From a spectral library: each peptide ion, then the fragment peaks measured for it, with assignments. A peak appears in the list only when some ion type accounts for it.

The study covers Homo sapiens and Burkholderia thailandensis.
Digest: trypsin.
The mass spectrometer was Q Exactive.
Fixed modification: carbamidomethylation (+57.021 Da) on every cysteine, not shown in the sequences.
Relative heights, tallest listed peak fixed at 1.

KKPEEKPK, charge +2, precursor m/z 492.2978
[101.108,0.083] a1
[129.102,1.000] y1-18
[130.086,0.180] y1-17
[147.113,0.255] y1
[226.155,0.403] y2-18
[251.152,0.027] y4(2+)
[354.249,0.038] b3
[372.260,0.338] y3
[428.257,0.042] y7(2+)
[483.292,0.098] b4
[483.788,0.245] prec-17(2+)
[594.323,0.063] b5-18
[612.330,0.108] b5
[820.468,0.026] b7-17
[837.487,0.157] b7
[838.480,0.069] y7-17
[855.496,0.554] y7
Confidence: 90%

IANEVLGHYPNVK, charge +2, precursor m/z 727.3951
[110.072,0.061] immonium H
[129.102,0.160] y1-18
[130.086,0.115] y1-17
[147.113,0.238] y1
[157.133,0.230] a2
[185.128,0.316] b2
[186.088,0.097] AN internal
[212.102,0.105] PN internal
[216.098,0.056] NE-28 internal
[226.082,0.062] NE-18 internal
[244.093,0.339] NE internal
[246.181,0.144] y2
[299.171,0.256] b3
[308.172,0.062] LGH internal
[311.171,0.087] PNV internal
[315.131,0.208] ANE internal
[325.151,0.039] NEV-18 internal
[343.162,0.249] NEV internal
[358.152,0.061] GHY internal
[360.225,0.050] y3
[400.218,0.109] a4
[411.189,0.070] b4-17
[414.198,0.199] ANEV internal
[428.214,0.363] b4
[456.248,0.056] NEVL internal
[457.277,1.000] y4
[464.256,0.065] y8(2+)
[471.237,0.065] LGHY internal
[499.288,0.125] a5
[510.258,0.113] b5-17
[513.793,0.086] y9(2+)
[527.281,0.241] b5
[578.312,0.067] y10(2+)
[620.341,0.378] y5
[626.819,0.044] y11-17(2+)
[635.333,0.296] y11(2+)
[670.851,0.277] y12(2+)
[718.887,0.109] prec-17(2+)
[757.401,0.206] y6
[806.449,0.046] a8
[814.421,0.749] y7
[834.449,0.151] b8
[927.506,0.746] y8
[997.511,0.215] b9
[1026.572,0.297] y9
[1208.603,0.065] b11
[1269.656,0.095] y11
[1270.667,0.106] y11+i
[1340.685,0.038] y12
Confidence: 99%

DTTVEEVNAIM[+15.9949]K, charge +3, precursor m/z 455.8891
[102.055,0.496] immonium E
[129.103,0.763] y1-18
[130.087,0.288] y1-17
[147.113,0.526] y1
[189.087,0.553] a2
[199.071,0.181] b2-18
[217.082,0.277] b2
[230.150,0.313] y2-64
[276.138,0.136] y2-18
[294.148,1.000] y2
[299.172,0.187] NAI internal
[300.119,0.685] b3-18
[318.129,0.228] b3
[343.234,0.152] y3-64
[399.186,0.368] b4-18
[407.233,0.422] y3
[414.272,0.174] y4-64
[417.197,0.198] b4
[478.269,0.467] y4
[528.229,0.163] b5-18
[528.314,0.513] y5-64
[546.240,0.148] b5
[575.288,0.215] y10(2+)
[592.314,0.704] y5
[657.274,0.152] b6-18
Confidence: 99%